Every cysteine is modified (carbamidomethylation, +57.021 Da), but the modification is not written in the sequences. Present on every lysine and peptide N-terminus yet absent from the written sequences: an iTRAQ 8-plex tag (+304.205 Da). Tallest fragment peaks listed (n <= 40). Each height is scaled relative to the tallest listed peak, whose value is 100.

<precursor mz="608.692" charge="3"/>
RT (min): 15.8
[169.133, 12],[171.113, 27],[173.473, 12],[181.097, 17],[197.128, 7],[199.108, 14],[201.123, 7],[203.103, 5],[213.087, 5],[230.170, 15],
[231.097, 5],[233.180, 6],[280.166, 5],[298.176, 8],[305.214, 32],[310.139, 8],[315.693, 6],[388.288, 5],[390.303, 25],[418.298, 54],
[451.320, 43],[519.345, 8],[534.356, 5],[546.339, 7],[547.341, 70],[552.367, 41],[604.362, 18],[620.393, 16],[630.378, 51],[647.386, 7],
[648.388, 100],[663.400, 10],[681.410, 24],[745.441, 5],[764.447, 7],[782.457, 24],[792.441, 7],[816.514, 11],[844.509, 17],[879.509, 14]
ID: IETPVTPTETK 0.99
Modifications: only the fixed ones
Calculated mass: 1823.0502 Da
Matched intensity: 88%
Backbone bonds with an ion: 10 of 10
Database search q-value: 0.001
Protein's organism: Saccharomyces cerevisiae
Stretches of unproven order: none
Identified fragments: 648.388 (b3), 547.341 (b2), 418.298 (b1), 630.378 (b3-H2O), 451.320 (y1), 552.367 (y2), 305.214 (tag ion), 171.113 (internal TP-CO), 390.303 (a1), 681.410 (y3), 782.457 (y4), 844.509 (b5), 181.097 (internal TP-H2O), 620.393 (a3), 879.509 (y5), 199.108 (internal TP), 169.133 (internal PV-CO), 816.514 (a5), 663.400 (y3-H2O), 298.176 (internal TPV), 519.345 (a2), 201.123 (internal VT), 764.447 (y4-H2O), 197.128 (internal PV), 213.087 (internal ET-H2O), 203.103 (internal ET-CO), 534.356 (y2-H2O), 231.097 (internal ET), 745.441 (b4), 280.166 (internal TPV-H2O)

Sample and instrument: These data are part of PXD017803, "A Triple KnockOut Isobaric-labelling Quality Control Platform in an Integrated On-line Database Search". The sample was sourced from Saccharomyces cerevisiae. The protease here was trypsin. Dissociation method: HCD.